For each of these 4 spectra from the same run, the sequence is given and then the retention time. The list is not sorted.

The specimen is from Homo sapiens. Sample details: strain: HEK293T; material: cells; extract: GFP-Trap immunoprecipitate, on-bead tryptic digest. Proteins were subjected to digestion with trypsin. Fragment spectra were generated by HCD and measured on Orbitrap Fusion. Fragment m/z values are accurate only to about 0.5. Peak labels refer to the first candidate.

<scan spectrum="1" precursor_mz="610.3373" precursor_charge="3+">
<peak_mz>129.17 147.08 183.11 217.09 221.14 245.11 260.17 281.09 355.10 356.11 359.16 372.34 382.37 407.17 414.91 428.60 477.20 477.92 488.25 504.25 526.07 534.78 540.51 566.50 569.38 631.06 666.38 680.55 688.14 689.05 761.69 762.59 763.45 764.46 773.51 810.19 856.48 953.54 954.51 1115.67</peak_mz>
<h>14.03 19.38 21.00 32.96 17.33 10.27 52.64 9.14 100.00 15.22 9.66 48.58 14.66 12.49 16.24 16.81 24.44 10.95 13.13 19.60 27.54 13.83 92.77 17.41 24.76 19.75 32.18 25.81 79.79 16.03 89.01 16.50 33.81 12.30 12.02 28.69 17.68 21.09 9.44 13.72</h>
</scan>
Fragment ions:
147.08,y1
260.17,y2
569.38,y5
666.38,y6
763.45,y7
382.37,y7²⁺
566.50,y10²⁺
688.14,y12²⁺
761.69,y13²⁺
810.19,y14²⁺
540.51,y14³⁺
953.54,b8
477.20,b8²⁺
129.17,y1-H2O
183.11,a2
631.06,y11²⁺ or b11²⁺
764.46,y7 M+1
954.51,b8 M+1
Suggested sequence: [Gln->pyro-Glu]-QVPFNEVRLPPPPDIK, firm, 99%
tR = 88.7 min

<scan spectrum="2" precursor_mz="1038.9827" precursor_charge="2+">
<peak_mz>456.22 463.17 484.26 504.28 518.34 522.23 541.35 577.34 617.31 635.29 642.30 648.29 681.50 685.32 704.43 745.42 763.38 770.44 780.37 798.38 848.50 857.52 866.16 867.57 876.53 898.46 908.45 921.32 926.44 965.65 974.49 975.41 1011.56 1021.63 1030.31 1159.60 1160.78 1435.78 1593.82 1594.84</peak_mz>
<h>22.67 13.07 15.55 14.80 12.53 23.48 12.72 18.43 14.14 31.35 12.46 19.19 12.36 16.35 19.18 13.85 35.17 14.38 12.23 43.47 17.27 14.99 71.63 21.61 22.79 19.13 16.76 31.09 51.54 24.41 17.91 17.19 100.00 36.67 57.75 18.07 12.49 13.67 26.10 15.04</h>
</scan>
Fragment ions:
617.31,y4
704.43,y5
867.57,y6
1159.60,y8
1435.78,y10
1593.82,y12
866.16,y13²⁺
965.65,y15²⁺
484.26,b4
541.35,b5
642.30,b6
456.22,a4
1030.31,parent-H2O²⁺
1160.78,y8 M+1
1594.84,y12 M+1
Suggested sequence: FAQHGTFEYEYSQRWK, firm, 99%
tR = 33.8 min

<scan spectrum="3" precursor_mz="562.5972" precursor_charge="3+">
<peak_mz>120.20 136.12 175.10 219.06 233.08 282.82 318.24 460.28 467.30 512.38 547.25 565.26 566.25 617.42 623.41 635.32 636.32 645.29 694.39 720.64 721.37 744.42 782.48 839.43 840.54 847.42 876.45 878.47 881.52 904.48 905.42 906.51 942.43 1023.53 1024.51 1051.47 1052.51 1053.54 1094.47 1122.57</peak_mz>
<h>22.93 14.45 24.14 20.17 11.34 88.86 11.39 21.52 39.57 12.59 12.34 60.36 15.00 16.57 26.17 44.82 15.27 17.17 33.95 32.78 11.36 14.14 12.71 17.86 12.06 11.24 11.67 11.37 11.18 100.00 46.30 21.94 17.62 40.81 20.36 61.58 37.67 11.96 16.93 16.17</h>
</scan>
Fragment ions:
175.10,y1
467.30,y3
282.82,y4²⁺
635.32,y5
318.24,y5²⁺
782.48,y6
839.43,y7
942.43,y8
720.64,y12²⁺
645.29,b5
744.42,b6
847.42,b7
904.48,b8
1051.47,b9
1122.57,b10
547.25,y4-NH3
512.38,y9-H2O²⁺
219.06,a2
617.42,y5-H2O or a5
120.20,immonium F
136.12,immonium Y
636.32,y5 M+1
840.54,y7 M+1
905.42,b8 M+1
1052.51,b9 M+1
Suggested sequence: DMIREVCGFAPYER, firm, 99%
tR = 70.5 min

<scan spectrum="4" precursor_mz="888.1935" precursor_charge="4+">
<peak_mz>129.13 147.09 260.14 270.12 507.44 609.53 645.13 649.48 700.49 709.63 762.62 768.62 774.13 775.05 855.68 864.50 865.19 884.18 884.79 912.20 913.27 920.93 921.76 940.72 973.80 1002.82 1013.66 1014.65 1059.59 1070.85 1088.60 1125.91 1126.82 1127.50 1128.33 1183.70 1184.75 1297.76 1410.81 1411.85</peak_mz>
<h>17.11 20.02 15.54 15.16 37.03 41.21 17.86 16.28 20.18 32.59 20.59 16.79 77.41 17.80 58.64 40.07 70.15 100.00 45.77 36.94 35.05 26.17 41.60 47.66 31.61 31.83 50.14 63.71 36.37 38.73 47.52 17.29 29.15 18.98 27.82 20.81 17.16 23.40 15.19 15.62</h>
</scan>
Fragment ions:
1013.66,y8
507.44,y8²⁺
1126.82,y9
1183.70,y10
1297.76,y11
649.48,y11²⁺
1410.81,y12
762.62,y13²⁺
864.50,y15²⁺
920.93,y16²⁺
1002.82,y17²⁺
1088.60,y28³⁺
609.53,b11²⁺
645.13,b12²⁺
709.63,b13²⁺
774.13,b14²⁺
855.68,b15²⁺
912.20,b16²⁺
940.72,b17²⁺
1070.85,b19²⁺
1127.50,b20²⁺
129.13,y1-H2O
700.49,b13-H2O²⁺
147.09,y1 or a2
260.14,y2 or a3
973.80,y25³⁺ or b9
1059.59,y27³⁺ or b28³⁺
884.18,parent-H2O⁴⁺
1184.75,y10 M+1
1411.85,y12 M+1
Suggested sequence: SSLSEKGRQEDAEEYLGFILNGLHEEMLNLK, firm, 99%
tR = 103.6 min